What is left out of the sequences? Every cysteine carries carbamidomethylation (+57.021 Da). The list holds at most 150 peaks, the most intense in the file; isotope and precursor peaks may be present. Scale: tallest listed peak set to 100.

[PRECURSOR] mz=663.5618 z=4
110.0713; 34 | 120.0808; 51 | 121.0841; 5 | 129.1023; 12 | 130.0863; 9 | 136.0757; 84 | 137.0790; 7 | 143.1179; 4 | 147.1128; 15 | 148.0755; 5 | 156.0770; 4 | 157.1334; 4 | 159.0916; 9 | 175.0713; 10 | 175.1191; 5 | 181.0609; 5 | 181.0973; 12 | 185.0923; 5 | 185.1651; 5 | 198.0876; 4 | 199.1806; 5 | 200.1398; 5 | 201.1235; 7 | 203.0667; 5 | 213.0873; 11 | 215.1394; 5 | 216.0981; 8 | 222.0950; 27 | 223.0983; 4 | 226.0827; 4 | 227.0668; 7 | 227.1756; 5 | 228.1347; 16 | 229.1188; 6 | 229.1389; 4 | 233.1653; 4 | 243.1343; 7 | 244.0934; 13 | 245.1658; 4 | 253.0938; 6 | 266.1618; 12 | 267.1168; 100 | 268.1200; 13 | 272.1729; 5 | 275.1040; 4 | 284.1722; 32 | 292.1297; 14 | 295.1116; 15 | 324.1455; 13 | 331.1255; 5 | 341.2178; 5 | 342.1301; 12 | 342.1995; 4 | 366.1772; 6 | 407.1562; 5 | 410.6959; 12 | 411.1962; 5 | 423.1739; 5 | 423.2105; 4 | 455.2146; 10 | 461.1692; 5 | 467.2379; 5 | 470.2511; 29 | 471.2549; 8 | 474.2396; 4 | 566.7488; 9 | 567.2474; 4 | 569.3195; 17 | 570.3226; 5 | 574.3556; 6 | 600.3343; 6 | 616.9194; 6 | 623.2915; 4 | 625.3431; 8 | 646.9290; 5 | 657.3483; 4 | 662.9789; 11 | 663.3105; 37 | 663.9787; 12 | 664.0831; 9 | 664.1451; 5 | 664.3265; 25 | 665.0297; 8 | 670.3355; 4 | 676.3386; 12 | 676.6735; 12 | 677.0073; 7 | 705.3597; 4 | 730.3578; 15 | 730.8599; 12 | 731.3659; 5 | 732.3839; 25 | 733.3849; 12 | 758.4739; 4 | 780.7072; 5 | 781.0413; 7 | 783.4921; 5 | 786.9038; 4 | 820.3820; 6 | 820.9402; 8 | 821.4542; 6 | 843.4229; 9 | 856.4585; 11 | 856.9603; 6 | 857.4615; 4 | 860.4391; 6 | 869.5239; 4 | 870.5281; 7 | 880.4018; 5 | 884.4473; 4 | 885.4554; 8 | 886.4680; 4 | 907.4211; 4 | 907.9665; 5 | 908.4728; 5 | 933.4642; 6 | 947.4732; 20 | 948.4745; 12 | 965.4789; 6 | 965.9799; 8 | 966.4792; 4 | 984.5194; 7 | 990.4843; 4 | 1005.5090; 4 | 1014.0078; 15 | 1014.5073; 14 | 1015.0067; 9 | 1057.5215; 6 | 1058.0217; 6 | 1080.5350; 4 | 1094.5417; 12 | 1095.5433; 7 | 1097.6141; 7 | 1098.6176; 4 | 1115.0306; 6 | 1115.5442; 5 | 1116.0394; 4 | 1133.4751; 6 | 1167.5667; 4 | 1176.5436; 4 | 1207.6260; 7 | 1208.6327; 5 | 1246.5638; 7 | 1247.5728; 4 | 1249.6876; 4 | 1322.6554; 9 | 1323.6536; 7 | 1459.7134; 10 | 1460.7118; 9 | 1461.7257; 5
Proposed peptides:
* MYQDSPDELIHDLFSQYVWHK: 99%
Formula: C122H171N29O36S
Calculated monoisotopic mass: 2650.2162 Da
Cleavages seen: 18 of 20
Source protein: Insulinase family protein (GQ588_05955, A0A857DJ78)
Taxon: Dehalobacter restrictus
Observed mass: 2650.218 Da
Order not shown by the fragments: M1-Y2, E8-L9
Annotation: 110.0713 [immonium H] | 120.0808 [immonium F] | 121.0841 [immonium F M+1] | 129.1023 [y1-H2O] | 130.0863 [y1-NH3] | 136.0757 [immonium Y] | 137.0790 [immonium Y M+1] | 147.1128 [y1] | 159.0916 [immonium W] | 175.0713 [int DS-CO] | 185.0923 [int SP] | 198.0876 [int SQ-H2O] | 199.1806 [int LI-CO] | 201.1235 [int DL-CO] | 203.0667 [int DS] | 213.0873 [int PD] | 215.1394 [int EL-CO] | 216.0981 [int SQ] | 227.1756 [int LI] | 229.1188 [int DL] | 243.1343 [int EL] | 244.0934 [int QD] | 253.0938 [int HD] | 266.1618 [y2-H2O] | 267.1168 [a2] | 268.1200 [a2 M+1] | 284.1722 [y2] | 292.1297 [int YQ] | 295.1116 [b2] | 324.1455 [int WH] | 331.1255 [int QDS] | 342.1301 [int PDE] | 366.1772 [int IHD] | 407.1562 [int YQD] | 423.1739 [b3] | 455.2146 [int PDEL] | 470.2511 [y3] | 471.2549 [y3 M+1] | 474.2396 [y7(2+)] | 569.3195 [y4] | 570.3226 [y4 M+1] | 676.3386 [y16(3+)] | 676.6735 [y16(3+) M+1] | 677.0073 [y16(3+) M+2] | 705.3597 [int PDELIH] | 730.3578 [y11(2+)] | 730.8599 [y11(2+) M+1] | 731.3659 [y11(2+) M+2] | 732.3839 [y5] | 733.3849 [y5 M+1] | 786.9038 [y12(2+)] | 843.4229 [y6-NH3] | 860.4391 [y6] | 907.9665 [y14(2+)] | 908.4728 [y14(2+) M+1] | 947.4732 [y7] | 948.4745 [y7 M+1] | 965.4789 [y15(2+)] | 965.9799 [y15(2+) M+1] | 966.4792 [y15(2+) M+2] | 1014.0078 [y16(2+)] | 1014.5073 [y16(2+) M+1] | 1015.0067 [y16(2+) M+2] | 1057.5215 [y17(2+)] | 1058.0217 [y17(2+) M+1] | 1094.5417 [y8] | 1095.5433 [y8 M+1] | 1115.0306 [y18(2+)] | 1207.6260 [y9] | 1208.6327 [y9 M+1] | 1322.6554 [y10] | 1323.6536 [y10 M+1] | 1459.7134 [y11] | 1460.7118 [y11 M+1] | 1461.7257 [y11 M+2]

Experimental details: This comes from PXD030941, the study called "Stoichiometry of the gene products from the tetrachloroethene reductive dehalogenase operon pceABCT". Sample organism: Dehalobacter restrictus. Digestion enzyme: trypsin. Mass spectrometer: Orbitrap Exploris 480. Fragmentation method: HCD.